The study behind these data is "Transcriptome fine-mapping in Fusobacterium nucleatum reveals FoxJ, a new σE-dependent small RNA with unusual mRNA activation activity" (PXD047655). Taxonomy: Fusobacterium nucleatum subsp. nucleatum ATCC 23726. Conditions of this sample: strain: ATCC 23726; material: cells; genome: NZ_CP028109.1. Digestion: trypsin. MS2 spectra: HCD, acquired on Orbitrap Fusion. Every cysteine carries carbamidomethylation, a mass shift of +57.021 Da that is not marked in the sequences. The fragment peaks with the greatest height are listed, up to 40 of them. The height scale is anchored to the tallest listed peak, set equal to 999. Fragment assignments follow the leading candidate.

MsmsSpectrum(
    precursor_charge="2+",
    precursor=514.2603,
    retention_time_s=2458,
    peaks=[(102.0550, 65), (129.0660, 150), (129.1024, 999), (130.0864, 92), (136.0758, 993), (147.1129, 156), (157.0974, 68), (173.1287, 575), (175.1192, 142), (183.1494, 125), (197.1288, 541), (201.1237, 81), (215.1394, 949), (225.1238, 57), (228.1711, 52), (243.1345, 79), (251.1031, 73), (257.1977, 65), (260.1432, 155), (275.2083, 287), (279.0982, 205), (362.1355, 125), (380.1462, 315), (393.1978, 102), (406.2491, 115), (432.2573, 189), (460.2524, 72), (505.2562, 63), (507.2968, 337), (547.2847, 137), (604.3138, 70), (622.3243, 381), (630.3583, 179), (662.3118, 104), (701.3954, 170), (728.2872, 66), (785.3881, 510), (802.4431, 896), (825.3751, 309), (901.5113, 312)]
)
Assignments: [(147.11, "y1"), (275.21, "y2"), (406.25, "y3"), (507.30, "y4"), (622.32, "y5"), (785.39, "y6"), (393.20, "y6^2"), (243.13, "b2"), (129.10, "y1-18"), (130.09, "y1-17"), (257.20, "y2-18"), (604.31, "y5-18"), (225.12, "b2-18"), (102.06, "a1"), (215.14, "a2"), (505.26, "precursor-18^2"), (251.10, "internal YD-28"), (260.14, "internal MK"), (279.10, "internal YD"), (362.14, "internal YDT-18"), (380.15, "internal YDT"), (136.08, "Imm-Y")]
Peptide: EIYDTMKK
Reliability: 99%
Mods: none | Chemical formula: C45H74N10O15S | Calculated monoisotopic mass: 1026.5056 Da | Mass error: +0.5 ppm | Matched intensity: 60% | Bond coverage: 6 of 7 | Protein match: Pyridine nucleotide-disulfide oxidoreductase (trxB2, D5RD10) | Order not shown by the fragments: E1-I2